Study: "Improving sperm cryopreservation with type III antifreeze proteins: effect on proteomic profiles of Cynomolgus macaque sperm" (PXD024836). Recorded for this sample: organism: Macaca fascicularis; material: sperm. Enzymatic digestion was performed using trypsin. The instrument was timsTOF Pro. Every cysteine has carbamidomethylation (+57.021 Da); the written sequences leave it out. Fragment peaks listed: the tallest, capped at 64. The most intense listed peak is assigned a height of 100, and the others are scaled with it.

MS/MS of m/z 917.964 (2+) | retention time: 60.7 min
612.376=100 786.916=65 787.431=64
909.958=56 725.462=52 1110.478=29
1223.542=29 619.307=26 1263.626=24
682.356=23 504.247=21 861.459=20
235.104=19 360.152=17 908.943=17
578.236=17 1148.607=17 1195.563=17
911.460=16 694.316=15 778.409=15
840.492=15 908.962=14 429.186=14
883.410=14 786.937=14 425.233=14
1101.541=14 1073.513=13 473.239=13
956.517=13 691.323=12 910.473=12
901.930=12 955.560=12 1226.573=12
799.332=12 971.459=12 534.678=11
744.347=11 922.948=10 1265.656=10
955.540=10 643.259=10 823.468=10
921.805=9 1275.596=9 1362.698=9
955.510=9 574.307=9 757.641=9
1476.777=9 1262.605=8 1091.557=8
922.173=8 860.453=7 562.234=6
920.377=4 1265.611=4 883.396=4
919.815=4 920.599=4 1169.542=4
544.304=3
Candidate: DFPLVDGHNDLPQVLR
Confidence in the match: 0.99
Mods: none; Elemental formula: C82H127N23O25; Theoretical neutral mass: 1833.9373 Da; Observed mass: 1833.913 Da; Stretches of unproven order: H8-N9, P12-R16
Fragment annotation:
  612.38 y5
  725.46 y6
  840.49 y7
  1148.61 y10
  1263.63 y11
  1362.70 y12
  786.92 y14++
  860.45 y15++
  360.15 b3
  473.24 b4
  744.35 b7
  1110.48 b10
  1223.54 b11
  823.47 y7-NH3
  778.41 y14-NH3++
  235.10 a2
  1195.56 a11
  908.96 precursor-H2O++
  425.23 internal PLVD